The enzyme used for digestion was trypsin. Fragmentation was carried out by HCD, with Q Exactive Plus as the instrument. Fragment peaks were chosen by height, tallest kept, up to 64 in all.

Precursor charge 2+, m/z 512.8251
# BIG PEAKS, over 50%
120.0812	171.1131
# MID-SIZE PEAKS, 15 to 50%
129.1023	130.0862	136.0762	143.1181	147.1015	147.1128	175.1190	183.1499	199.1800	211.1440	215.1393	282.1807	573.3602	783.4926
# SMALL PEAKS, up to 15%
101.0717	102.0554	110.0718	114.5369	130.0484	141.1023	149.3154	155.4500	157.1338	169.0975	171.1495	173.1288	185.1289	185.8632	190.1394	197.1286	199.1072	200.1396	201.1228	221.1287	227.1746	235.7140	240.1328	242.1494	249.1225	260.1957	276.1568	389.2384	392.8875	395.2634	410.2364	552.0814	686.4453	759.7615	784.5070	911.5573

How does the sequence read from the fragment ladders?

Precursor m/z 512.8251, charge 2+, neutral mass 1023.636 Da.

Here is the y series, read from the C-terminus and starting from water plus a proton (19.018):
y1 147.1128: +128.0950 = K
y2 276.1568: +129.0440 = E
y3 389.2384: +113.0816 = L/I
y5 573.3602: +184.1218 = possibly A + L/I (order not shown)
y6 686.4453: +113.0851 = L/I
y7 783.4926: +97.0473 = P
y? 911.5573: +128.0647 = possibly Q, or A + G (order not shown)
Final y -> MH+: 113.09 = L/I

Stepping through the b ions from the N-terminus, beginning from a proton (1.007):
b2 171.1131: +170.1058 = possibly A + V, or G + L/I (order not shown)
b3 242.1494: +71.0363 = A

b 171.1131 plus y 911.5573 differs from the neutral mass plus two protons by 57.02 = G

These singly charged ions give only part of the sequence: LGAPL[gap 184.1218]LEK. Leu and Ile weigh the same, so both are written L.

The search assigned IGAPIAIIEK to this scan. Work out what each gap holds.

184.1218 = AI (calculated 184.121)
The peptide's calculated mass is 1023.633 Da.

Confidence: 0.99
Interpreted peaks: 102.0554 immonium E, 129.1023 y1-H2O, 130.0862 y1-NH3, 143.1181 a2, 147.1128 y1, 171.1131 b2, 242.1494 b3, 276.1568 y2, 282.1807 API internal, 389.2384 y3, 395.2634 PIAI internal, 573.3602 y5, 686.4453 y6, 783.4926 y7, 784.5070 y7 M+1, 911.5573 y9